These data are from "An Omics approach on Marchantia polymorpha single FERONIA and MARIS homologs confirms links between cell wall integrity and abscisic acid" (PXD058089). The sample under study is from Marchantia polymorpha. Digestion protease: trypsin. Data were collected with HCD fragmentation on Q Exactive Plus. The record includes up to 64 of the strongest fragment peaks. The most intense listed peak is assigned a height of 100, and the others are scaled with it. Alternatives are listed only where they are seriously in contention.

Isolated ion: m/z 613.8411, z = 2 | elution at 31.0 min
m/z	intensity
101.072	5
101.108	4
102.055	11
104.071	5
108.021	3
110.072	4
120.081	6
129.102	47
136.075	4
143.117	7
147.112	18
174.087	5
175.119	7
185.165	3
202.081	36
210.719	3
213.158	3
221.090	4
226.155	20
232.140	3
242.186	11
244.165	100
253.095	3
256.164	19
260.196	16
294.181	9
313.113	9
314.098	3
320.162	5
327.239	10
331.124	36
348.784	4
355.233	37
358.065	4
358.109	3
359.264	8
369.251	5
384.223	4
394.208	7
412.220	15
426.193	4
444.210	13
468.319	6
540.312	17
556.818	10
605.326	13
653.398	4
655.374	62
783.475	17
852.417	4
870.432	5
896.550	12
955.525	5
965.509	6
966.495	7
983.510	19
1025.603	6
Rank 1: NSELKPGGSIPK - confident
Modified residues: none | Chemical formula: C53H91N15O18 | Precursor mass error: +0.8 ppm | Source protein: Zinc finger ZPR1-type domain-containing protein (Mp_3g09550, A0AAF6AZ30) | Protein positions: 339-350 | Species: Marchantia polymorpha
Annotated peaks: 101.108 -> Imm-K; 102.055 -> Imm-E; 129.102 -> y1-H2O; 147.112 -> y1; 174.087 -> a2; 202.081 -> b2; 226.155 -> y2-H2O; 242.186 -> int LK; 244.165 -> y2; 313.113 -> b3-H2O; 314.098 -> b3-NH3; 331.124 -> b3; 412.220 -> int PGGSI; 426.193 -> b4-H2O; 444.210 -> b4; 540.312 -> y6-H2O; 556.818 -> y11 2+; 605.326 -> precursor-NH3 2+; 655.374 -> y7; 783.475 -> y8; 852.417 -> b9-H2O; 870.432 -> b9; 896.550 -> y9; 965.509 -> b10-H2O; 966.495 -> b10-NH3; 983.510 -> b10; 1025.603 -> y10